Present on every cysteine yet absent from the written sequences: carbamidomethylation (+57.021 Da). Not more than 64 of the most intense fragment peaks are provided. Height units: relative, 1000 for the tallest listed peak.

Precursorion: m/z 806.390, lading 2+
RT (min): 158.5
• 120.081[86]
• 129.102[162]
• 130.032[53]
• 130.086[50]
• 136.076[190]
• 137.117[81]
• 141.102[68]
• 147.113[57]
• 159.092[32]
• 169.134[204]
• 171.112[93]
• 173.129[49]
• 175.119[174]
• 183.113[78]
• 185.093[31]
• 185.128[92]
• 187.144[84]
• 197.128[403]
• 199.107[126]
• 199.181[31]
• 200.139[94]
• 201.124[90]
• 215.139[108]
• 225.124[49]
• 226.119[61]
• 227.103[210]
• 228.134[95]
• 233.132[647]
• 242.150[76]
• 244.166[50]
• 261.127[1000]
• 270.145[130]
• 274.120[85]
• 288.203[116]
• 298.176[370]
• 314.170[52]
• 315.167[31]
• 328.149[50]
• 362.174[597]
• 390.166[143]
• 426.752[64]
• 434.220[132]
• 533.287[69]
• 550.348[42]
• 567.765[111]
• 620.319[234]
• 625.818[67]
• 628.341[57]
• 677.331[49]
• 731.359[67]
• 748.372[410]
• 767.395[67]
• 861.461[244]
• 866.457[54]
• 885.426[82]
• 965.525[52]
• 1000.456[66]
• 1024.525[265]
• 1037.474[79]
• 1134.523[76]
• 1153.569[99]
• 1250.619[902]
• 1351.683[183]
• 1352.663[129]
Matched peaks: 175.119 y1 | 434.220 y3 | 533.287 y4 | 620.319 y5 | 748.372 y6 | 861.461 y7 | 1024.525 y8 | 1153.569 y9 | 1250.619 y10 | 625.818 y10^2 | 261.127 b2 | 362.174 b3 | 197.128 b2-64 | 298.176 b3-64 | 233.132 a2 | 171.112 int TP-28 | 187.144 int IT-28 | 199.107 int TP | 215.139 int IT | 227.103 int PE | 242.150 int LQ | 315.167 int QSV | 328.149 int TPE | 390.166 int PEY | 136.076 immonium Y
Sequences that fit: {"M(ox)ITPEYLQSVCVR": "90%"}
Molecular formula: C69H114N18O22S2 | Stretches of unproven order: M1-I2, C11-V12

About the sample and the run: The sample under study is from Homo sapiens. Sample details: material: eutopic endometrial stromal cells; method: SILAC spike-in standard, Q Exactive LC-MS/MS. The digestion used trypsin. How were the ions fragmented? By HCD.